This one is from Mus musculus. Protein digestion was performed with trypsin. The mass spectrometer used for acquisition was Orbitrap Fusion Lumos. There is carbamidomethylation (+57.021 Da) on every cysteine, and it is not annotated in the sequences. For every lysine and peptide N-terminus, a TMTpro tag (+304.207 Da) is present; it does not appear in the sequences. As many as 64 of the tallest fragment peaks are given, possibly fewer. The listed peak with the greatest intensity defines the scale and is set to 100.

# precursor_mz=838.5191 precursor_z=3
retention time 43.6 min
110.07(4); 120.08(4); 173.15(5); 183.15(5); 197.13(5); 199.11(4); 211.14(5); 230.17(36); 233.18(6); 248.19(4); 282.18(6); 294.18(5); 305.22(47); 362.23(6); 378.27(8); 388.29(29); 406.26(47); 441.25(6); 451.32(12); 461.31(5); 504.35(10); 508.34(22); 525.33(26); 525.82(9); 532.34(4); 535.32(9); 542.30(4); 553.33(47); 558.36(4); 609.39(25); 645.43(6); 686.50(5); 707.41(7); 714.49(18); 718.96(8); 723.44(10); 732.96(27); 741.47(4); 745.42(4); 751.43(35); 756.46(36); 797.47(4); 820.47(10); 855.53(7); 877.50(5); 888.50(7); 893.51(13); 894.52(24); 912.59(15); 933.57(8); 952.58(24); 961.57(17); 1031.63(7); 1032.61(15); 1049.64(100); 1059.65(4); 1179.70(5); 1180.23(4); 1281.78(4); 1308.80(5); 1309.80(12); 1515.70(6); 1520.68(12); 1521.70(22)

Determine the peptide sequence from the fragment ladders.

The 3+ precursor ion, m/z 838.5191, has neutral mass 2512.535 Da.

y series, read from the C-terminus, beginning at water plus a proton (19.018):
y1 451.32: +432.30 = K(+304.21)
y2 508.34: +57.02 = G
y3 609.39: +101.05 = T
y4 756.46: +147.07 = F
y5 855.53: +99.07 = V
y6 952.58: +97.05 = P
y7 1049.64: +97.06 = P
The last y ion falls 1463.90 short of MH+, which corresponds to a gap (residues unknown)

The b ladder begins at 1.007 (a proton) and is read from the N-terminus:
b1 406.26: +405.25 = T with the terminal +304.21
b2 553.33: +147.07 = F
b4 751.43: +198.10 = a gap that may be P + T (this step gives no order)
b6 961.57: +210.14 = a gap that may be L/I + P (this step gives no order)
b7 1032.61: +71.04 = A

Across the two ladders, b 1032.61 to the complement of y 1049.64: 432.30 = K(+304.21)

Partial sequence: TF(198.10 Da)(210.14 Da)AKPPVFTGK.

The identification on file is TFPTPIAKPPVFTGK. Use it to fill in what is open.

198.10 Da is PT, whose residues add up to 198.100.
210.14 Da is PI, whose residues add up to 210.137.
Total: 2512.524 Da calculated, 2512.535 Da from the precursor.

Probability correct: 99%
Fragment assignments: y1 at 451.32 | y2 at 508.34 | y3 at 609.39 | y4 at 756.46 | y5 at 855.53 | y6 at 952.58 | y7 at 1049.64 | y8++ at 741.47 | b1 at 406.26 | b2 at 553.33 | b4 at 751.43 | b6 at 961.57 | b7 at 1032.61 | b8++ at 732.96 | y7-H2O at 1031.63 | b2-H2O at 535.32 | a1 at 378.27 | a4 at 723.44 | internal PI-CO at 183.15 | internal PV at 197.13 | internal PT at 199.11 | internal PI at 211.14 | internal PIA at 282.18 | internal PPV at 294.18 | internal PPVF at 441.25 | internal AK at 504.35 | internal PPVFT at 542.30 | internal PIAK at 714.49 | internal PTPIAK at 912.59 | Imm-F at 120.08 | whole tag at 305.22